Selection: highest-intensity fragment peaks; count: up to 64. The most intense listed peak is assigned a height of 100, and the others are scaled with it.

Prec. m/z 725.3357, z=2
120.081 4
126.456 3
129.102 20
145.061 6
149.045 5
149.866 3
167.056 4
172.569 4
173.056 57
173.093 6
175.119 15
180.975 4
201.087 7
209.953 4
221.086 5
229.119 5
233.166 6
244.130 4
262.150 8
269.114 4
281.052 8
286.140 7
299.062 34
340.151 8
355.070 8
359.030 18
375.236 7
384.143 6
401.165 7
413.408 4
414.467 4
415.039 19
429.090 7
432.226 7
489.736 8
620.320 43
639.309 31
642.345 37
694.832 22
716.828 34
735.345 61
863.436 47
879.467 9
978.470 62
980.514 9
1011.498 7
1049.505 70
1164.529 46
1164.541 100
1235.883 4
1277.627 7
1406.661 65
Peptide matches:
  (+43.01)-EIDADKDNMLSR, probability 0.90
Modified residues: carbamylation on the N-terminus
Calculated monoisotopic mass: 1448.6566 Da
Matched intensity: 54%
Bonds covered: 10 of 11
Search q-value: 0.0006
Protein's organism: Trichoplusia ni
Stretches of unproven order: N8-M9
Peak assignments: 175.12 -> y1, 262.15 -> y2, 375.24 -> y3, 620.32 -> y5, 735.35 -> y6, 863.44 -> y7, 432.23 -> y7(2+), 978.47 -> y8, 489.74 -> y8(2+), 1049.51 -> y9, 1164.53 -> y10, 1277.63 -> y11, 639.31 -> y11(2+), 173.06 -> b1, 286.14 -> b2, 401.17 -> b3, 145.06 -> a1, 716.83 -> precursor-17(2+), 229.12 -> ID internal, 244.13 -> DK internal

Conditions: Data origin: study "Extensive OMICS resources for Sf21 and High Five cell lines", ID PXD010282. The study's record names Spodoptera frugiperda and Trichoplusia ni. Recorded for this sample: strain: High Five; material: cells; extract: tryptic peptides, high pH reversed-phase prefractionated; method: MaxQuant Andromeda peak list, HCD FTMS. The digestion used trypsin. The software merged each recognised isotope cluster into one peak at charge 1.